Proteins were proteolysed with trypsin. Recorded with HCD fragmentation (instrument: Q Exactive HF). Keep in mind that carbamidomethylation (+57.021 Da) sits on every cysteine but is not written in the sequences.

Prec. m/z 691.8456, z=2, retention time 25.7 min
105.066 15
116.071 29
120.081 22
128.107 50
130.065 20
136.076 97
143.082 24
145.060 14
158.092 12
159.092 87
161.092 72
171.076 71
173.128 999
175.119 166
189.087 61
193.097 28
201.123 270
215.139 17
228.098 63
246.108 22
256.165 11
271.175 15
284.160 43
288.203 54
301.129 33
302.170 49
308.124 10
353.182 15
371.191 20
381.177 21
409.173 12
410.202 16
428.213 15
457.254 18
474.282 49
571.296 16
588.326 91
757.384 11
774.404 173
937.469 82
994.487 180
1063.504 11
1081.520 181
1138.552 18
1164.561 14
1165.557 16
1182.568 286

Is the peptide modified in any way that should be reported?
No modifications to list.

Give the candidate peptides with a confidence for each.
SITSGYWNWIR (secure, 99%)

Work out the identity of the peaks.
136.076 = imm Y; 145.060 = internal-SG; 158.092 = y_1-NH3; 159.092 = imm W; 161.092 = internal-TS-CO; 171.076 = internal-TS-H2O; 173.128 = a_2; 175.119 = y_1; 189.087 = internal-TS; 201.123 = b_2; 215.139 = internal-IT; 228.098 = internal-TSG-H2O; 246.108 = internal-TSG; 271.175 = y_2-NH3; 284.160 = b_3-H2O; 288.203 = y_2; 301.129 = internal-WN; 302.170 = b_3; 308.124 = internal-SGY; 371.191 = b_4-H2O; 409.173 = internal-TSGY; 428.213 = b_5-H2O; 457.254 = y_3-NH3; 474.282 = y_3; 571.296 = y_4-NH3; 588.326 = y_4; 757.384 = y_5-NH3; 774.404 = y_5; 937.469 = y_6; 994.487 = y_7; 1063.504 = y_8-H2O; 1081.520 = y_8; 1164.561 = y_9-H2O; 1165.557 = y_9-H2O M+1; 1182.568 = y_9

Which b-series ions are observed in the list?
b2 and b3.